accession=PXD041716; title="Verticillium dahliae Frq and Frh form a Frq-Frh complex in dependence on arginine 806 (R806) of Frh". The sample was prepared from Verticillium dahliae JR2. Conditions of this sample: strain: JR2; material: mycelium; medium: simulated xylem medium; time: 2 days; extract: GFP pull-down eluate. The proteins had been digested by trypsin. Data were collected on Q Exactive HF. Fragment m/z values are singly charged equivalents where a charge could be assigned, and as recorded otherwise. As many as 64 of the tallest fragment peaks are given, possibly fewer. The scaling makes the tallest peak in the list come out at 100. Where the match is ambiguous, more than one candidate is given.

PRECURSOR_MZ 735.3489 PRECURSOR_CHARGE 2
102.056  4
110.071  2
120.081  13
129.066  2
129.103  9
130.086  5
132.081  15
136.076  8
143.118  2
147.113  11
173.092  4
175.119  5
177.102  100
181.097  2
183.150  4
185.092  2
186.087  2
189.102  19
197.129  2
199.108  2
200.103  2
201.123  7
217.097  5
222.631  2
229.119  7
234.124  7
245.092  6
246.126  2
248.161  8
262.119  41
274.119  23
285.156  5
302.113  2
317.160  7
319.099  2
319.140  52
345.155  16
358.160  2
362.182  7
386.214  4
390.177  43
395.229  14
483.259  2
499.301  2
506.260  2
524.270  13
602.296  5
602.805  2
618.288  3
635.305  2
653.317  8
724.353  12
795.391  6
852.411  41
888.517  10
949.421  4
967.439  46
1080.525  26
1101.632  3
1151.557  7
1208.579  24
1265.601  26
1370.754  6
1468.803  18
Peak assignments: 147.113 = y1 +K; 248.161 = y2 +T; 395.229 = y3 +F; 524.270 = y4 +E; 653.317 = y5 +E; 724.353 = y6 +A; 795.391 = y7 +A; 852.411 = y8 +G; 967.439 = y9 +D; 1080.525 = y10 +L; 1151.557 = y11 +A; 1208.579 = y12 +G; 1265.601 = y13 +G; 262.119 = b2 +[+57.0215]-FG; 319.140 = b3 +G; 390.177 = b4 +A; 618.288 = b6 +LD; 129.103 = y1-H2O; 130.086 = y1-NH3; 506.260 = y4-H2O; 635.305 = y5-H2O; 949.421 = y9-H2O; 177.102 = a1; 234.124 = a2; 362.182 = a4; 129.066 = GA internal; 186.087 = GGA internal; 200.103 = GAA internal; 201.123 = LD-CO internal; 229.119 = LD internal; 102.056 = Imm-E; 120.081 = Imm-F
Rank 1: [+57.0215]-FGGALDGAAEEFTK (probable)
PTMs: carbamidomethylation on the N-terminus | Theoretical neutral mass: 1468.6834 Da | Precursor mass error: -0.1 ppm | Intensity explained: 74% | Bond coverage: 13 of 13 | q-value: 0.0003 | From protein: ATP citrate synthase (BJF96_g365, A0A2J8D2Y1) | Protein positions: 477-490 | Taxon: Verticillium dahliae